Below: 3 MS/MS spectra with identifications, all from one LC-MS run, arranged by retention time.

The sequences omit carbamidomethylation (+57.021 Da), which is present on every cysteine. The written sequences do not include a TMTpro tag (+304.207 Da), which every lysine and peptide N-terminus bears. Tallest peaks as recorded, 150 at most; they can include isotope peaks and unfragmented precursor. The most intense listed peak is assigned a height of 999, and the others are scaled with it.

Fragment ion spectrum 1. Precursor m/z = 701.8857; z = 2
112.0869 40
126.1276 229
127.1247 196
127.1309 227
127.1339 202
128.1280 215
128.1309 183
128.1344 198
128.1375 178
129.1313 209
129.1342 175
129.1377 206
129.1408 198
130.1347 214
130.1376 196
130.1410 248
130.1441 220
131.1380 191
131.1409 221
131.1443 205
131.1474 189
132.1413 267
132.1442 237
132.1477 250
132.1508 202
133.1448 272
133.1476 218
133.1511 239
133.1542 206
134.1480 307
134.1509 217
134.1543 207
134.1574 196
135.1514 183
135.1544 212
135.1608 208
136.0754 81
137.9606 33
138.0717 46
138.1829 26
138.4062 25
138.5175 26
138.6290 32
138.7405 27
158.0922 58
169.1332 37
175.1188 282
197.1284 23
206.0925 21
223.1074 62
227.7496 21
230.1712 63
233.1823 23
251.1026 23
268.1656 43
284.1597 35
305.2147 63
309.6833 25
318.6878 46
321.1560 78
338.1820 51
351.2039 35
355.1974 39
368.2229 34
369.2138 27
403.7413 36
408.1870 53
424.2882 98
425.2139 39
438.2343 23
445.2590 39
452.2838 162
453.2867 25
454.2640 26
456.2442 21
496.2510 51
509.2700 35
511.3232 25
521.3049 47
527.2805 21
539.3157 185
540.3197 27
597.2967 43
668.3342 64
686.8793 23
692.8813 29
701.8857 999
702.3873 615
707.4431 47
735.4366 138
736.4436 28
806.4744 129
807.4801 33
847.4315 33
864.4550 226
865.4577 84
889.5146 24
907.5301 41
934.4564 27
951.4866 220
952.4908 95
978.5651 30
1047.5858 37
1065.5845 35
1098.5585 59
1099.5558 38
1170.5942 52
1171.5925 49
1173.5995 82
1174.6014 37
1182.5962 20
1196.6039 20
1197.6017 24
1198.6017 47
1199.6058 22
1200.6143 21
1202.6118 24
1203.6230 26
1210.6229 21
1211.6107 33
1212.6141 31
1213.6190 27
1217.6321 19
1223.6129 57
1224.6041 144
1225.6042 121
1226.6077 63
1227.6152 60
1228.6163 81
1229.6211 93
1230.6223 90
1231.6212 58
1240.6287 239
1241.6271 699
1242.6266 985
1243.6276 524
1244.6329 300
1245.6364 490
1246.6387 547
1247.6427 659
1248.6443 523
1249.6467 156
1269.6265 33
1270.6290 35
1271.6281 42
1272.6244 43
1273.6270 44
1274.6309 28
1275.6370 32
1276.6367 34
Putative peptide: FSPVATASYR [99%]
Peak labels: y1 (175.1188); y2 (338.1820); y3 (425.2139); y4 (496.2510); y5 (597.2967); y6 (668.3342); y8 (864.4550); y9 (951.4866); b1 (452.2838); b2 (539.3157); b4 (735.4366); b5 (806.4744); b6 (907.5301); b7 (978.5651); b8 (1065.5845); y1-NH3 (158.0922); y2-NH3 (321.1560); y3-NH3 (408.1870); y8-NH3 (847.4315); y9-NH3 (934.4564); b2-H2O (521.3049); b6-H2O (889.5146); b8-H2O (1047.5858); a1 (424.2882); a2 (511.3232); a4 (707.4431); p-H2O++ (692.8813); p++ (701.8857); PVA internal (268.1656); SPV internal (284.1597); SPVA internal (355.1974); PVAT internal (369.2138); PVATAS internal (527.2805); imm. R-NH3 (112.0869); imm. Y (136.0754); tag ion (305.2147); tag reporter (126.1276); tag reporter (127.1247); tag reporter (127.1309); tag reporter (127.1339); tag reporter (128.1280); tag reporter (128.1309); tag reporter (128.1344); tag reporter (128.1375); tag reporter (129.1313); tag reporter (129.1342); tag reporter (129.1377); tag reporter (129.1408); tag reporter (130.1347); tag reporter (130.1376); tag reporter (130.1410); tag reporter (130.1441); tag reporter (131.1380); tag reporter (131.1409); tag reporter (131.1443); tag reporter (131.1474); tag reporter (132.1413); tag reporter (132.1442); tag reporter (132.1477); tag reporter (132.1508); tag reporter (133.1448); tag reporter (133.1476); tag reporter (133.1511); tag reporter (133.1542); tag reporter (134.1480); tag reporter (134.1509); tag reporter (134.1543); tag reporter (134.1574); tag reporter (135.1514); tag reporter (135.1544); tag reporter (135.1608); b1 M+1 (453.2867); b2 M+1 (540.3197); p++ M+1 (702.3873); b4 M+1 (736.4436); b5 M+1 (807.4801); y8 M+1 (865.4577); y9 M+1 (952.4908)

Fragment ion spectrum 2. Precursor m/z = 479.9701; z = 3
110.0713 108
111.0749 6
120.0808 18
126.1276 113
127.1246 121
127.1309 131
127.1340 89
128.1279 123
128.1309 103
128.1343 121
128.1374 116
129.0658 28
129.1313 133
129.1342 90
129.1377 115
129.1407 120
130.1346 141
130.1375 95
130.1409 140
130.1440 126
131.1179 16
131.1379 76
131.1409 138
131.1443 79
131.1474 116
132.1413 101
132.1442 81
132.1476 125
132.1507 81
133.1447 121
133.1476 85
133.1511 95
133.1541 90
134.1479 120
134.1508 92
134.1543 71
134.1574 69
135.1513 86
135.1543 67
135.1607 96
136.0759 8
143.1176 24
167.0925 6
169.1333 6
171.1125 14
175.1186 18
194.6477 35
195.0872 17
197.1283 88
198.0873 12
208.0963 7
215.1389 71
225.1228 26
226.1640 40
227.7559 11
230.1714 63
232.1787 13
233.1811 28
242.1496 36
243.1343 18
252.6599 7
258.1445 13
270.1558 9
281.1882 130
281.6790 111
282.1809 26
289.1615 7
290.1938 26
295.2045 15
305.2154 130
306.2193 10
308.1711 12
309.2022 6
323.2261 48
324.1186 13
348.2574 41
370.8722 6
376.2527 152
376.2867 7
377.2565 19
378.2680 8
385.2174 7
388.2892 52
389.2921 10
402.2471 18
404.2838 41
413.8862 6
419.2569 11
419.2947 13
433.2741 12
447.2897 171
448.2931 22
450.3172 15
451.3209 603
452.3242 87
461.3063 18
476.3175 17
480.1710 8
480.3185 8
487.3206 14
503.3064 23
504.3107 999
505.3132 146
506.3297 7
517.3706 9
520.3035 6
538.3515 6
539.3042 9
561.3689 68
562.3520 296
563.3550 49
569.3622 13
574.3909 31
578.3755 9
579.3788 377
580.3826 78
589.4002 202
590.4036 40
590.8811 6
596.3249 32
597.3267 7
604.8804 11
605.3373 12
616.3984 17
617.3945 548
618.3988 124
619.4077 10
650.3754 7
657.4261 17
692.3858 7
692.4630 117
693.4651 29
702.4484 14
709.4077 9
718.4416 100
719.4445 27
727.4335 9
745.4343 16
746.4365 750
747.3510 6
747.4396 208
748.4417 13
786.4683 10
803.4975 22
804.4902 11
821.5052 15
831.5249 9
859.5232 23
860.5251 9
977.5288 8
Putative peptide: AAGIEIQK [99%]
Peak labels: y1 (451.3209); y1++ (226.1640); y2 (579.3788); y2++ (290.1938); y3 (692.4630); y4 (821.5052); b1 (376.2527); b2 (447.2897); b3 (504.3107); b4 (617.3945); b5 (746.4365); b6 (859.5232); y2-H2O (561.3689); y2-NH3 (562.3520); y2-NH3++ (281.6790); y4-H2O (803.4975); y4-H2O++ (402.2471); a1 (348.2574); a2 (419.2947); a3 (476.3175); a4 (589.4002); a5 (718.4416); a6 (831.5249); AG internal (129.0658); GI-CO internal (143.1176); GI internal (171.1125); IE-CO internal (215.1389); IE-H2O internal (225.1228); IQ internal (242.1496); IE internal (243.1343); tag ion (305.2154); tag reporter (126.1276); tag reporter (127.1246); tag reporter (127.1309); tag reporter (127.1340); tag reporter (128.1279); tag reporter (128.1309); tag reporter (128.1343); tag reporter (128.1374); tag reporter (129.1313); tag reporter (129.1342); tag reporter (129.1377); tag reporter (129.1407); tag reporter (130.1346); tag reporter (130.1375); tag reporter (130.1409); tag reporter (130.1440); tag reporter (131.1379); tag reporter (131.1409); tag reporter (131.1443); tag reporter (131.1474); tag reporter (132.1413); tag reporter (132.1442); tag reporter (132.1476); tag reporter (132.1507); tag reporter (133.1447); tag reporter (133.1476); tag reporter (133.1511); tag reporter (133.1541); tag reporter (134.1479); tag reporter (134.1508); tag reporter (134.1543); tag reporter (134.1574); tag reporter (135.1513); tag reporter (135.1543); tag reporter (135.1607); y2-NH3++ M+1 (282.1809); tag ion M+1 (306.2193); b1 M+1 (377.2565); b2 M+1 (448.2931); y1 M+1 (452.3242); b3 M+1 (505.3132); y2-NH3 M+1 (563.3550); y2 M+1 (580.3826); a4 M+1 (590.4036); b4 M+1 (618.3988); b4 M+2 (619.4077); y3 M+1 (693.4651); a5 M+1 (719.4445); b5 M+1 (747.4396); b5 M+2 (748.4417); b6 M+1 (860.5251)

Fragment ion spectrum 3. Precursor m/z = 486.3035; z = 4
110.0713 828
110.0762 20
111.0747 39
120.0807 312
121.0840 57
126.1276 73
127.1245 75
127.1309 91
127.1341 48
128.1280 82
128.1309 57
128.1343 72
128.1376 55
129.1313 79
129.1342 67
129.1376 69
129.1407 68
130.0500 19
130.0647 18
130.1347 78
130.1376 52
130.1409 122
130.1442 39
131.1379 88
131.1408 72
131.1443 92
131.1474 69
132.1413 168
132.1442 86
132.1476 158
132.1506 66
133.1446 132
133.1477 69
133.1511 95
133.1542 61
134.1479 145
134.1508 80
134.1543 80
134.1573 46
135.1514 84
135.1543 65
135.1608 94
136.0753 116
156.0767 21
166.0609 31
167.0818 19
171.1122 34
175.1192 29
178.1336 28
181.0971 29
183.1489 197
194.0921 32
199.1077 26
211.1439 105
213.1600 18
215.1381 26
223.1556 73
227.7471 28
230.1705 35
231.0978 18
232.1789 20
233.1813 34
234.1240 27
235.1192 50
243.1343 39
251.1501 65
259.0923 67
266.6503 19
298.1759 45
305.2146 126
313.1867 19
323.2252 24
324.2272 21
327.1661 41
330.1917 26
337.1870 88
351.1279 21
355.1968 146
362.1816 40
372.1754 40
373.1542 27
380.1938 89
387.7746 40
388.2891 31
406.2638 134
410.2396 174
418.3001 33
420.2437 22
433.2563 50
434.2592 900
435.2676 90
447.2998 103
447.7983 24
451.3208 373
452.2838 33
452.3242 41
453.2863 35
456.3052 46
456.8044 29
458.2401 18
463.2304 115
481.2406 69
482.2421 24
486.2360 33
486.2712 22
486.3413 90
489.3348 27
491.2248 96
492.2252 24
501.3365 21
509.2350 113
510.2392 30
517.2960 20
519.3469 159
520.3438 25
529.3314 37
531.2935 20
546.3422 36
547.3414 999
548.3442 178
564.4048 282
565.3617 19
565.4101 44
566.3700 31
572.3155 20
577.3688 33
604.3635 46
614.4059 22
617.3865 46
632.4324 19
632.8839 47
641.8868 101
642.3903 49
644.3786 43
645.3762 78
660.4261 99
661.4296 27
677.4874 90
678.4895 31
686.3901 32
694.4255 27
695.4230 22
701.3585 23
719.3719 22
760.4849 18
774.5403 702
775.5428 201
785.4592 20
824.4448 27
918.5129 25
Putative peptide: ELIEELHPIIK [99%]
Peak labels: y1 (451.3208); y2 (564.4048); y3 (677.4874); y4 (774.5403); y4++ (387.7746); y5++ (456.3052); y7++ (577.3688); y8++ (641.8868); b1 (434.2592); b2 (547.3414); b3 (660.4261); b5 (918.5129); y8-H2O++ (632.8839); b2-H2O (529.3314); a1 (406.2638); a2 (519.3469); a3 (632.4324); PI-CO internal (183.1489); PI internal (211.1439); IE-CO internal (215.1381); LH-CO internal (223.1556); EE-CO internal (231.0978); HP internal (235.1192); IE internal (243.1343); LH internal (251.1501); EE internal (259.0923); PII internal (324.2272); ELH-H2O internal (362.1816); IEE internal (372.1754); ELH internal (380.1938); EELH internal (509.2350); imm. H (110.0713); tag ion (305.2146); tag reporter (126.1276); tag reporter (127.1245); tag reporter (127.1309); tag reporter (127.1341); tag reporter (128.1280); tag reporter (128.1309); tag reporter (128.1343); tag reporter (128.1376); tag reporter (129.1313); tag reporter (129.1342); tag reporter (129.1376); tag reporter (129.1407); tag reporter (130.1347); tag reporter (130.1376); tag reporter (130.1409); tag reporter (130.1442); tag reporter (131.1379); tag reporter (131.1408); tag reporter (131.1443); tag reporter (131.1474); tag reporter (132.1413); tag reporter (132.1442); tag reporter (132.1476); tag reporter (132.1506); tag reporter (133.1446); tag reporter (133.1477); tag reporter (133.1511); tag reporter (133.1542); tag reporter (134.1479); tag reporter (134.1508); tag reporter (134.1543); tag reporter (134.1573); tag reporter (135.1514); tag reporter (135.1543); tag reporter (135.1608); imm. H M+1 (111.0747); y1 M+1 (452.3242); y5++ M+1 (456.8044); EELH internal M+1 (510.2392); b2 M+1 (548.3442); y2 M+1 (565.4101); y8++ M+1 (642.3903); b3 M+1 (661.4296); y3 M+1 (678.4895); y4 M+1 (775.5428)

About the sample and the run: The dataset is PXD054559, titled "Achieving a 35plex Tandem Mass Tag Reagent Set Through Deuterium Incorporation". The biological source of the sample is Homo sapiens. Experimental condition: material: cells. Peptides were generated by digestion with trypsin. The fragmentation method was HCD.